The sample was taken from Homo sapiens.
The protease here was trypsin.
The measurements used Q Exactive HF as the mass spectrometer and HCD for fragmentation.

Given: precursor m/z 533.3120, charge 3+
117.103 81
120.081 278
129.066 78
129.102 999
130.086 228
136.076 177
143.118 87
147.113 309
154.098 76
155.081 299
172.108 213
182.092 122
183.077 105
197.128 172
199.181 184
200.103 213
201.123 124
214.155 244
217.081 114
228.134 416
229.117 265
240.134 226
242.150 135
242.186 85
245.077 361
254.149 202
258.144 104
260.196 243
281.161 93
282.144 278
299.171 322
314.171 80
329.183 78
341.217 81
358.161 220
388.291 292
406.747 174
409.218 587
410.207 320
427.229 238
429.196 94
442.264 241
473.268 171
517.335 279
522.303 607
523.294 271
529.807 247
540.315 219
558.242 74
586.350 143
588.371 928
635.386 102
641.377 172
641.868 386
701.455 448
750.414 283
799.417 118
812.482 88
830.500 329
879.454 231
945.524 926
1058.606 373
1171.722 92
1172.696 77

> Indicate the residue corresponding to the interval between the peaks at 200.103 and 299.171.
The gap is 99.068, which matches valine (V), residue mass 99.068.

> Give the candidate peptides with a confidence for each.
QAVQILDELAEKLK (confidence 99%)

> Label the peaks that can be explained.
ion	m/z
y1-H2O	129.102
y1-NH3	130.086
y1	147.113
a2	172.108
b2-H2O	182.092
b2-NH3	183.077
b2	200.103
LD-CO internal	201.123
QI-CO internal	214.155
DE-CO internal	217.081
VQ internal	228.134
LD internal	229.117
EK-H2O internal	240.134
QI internal	242.150
y2-H2O	242.186
DE internal	245.077
EK internal	258.144
y2	260.196
b3-H2O	281.161
b3-NH3	282.144
b3	299.171
ELA internal	314.171
AEK internal	329.183
VQI internal	341.217
LDE internal	358.161
y3	388.291
y7-H2O^2	406.747
b4-H2O	409.218
b4-NH3	410.207
b4	427.229
DELA internal	429.196
LAEK internal	442.264
y8^2	473.268
y4	517.335
b5-H2O	522.303
y9^2	529.807
b5	540.315
y10^2	586.350
y5	588.371
b6-H2O	635.386
y11-H2O^2	641.377
y11-NH3^2	641.868
y6	701.455
b7-H2O	750.414
y7-H2O	812.482
y7	830.500
b8-H2O	879.454
y8	945.524
y9	1058.606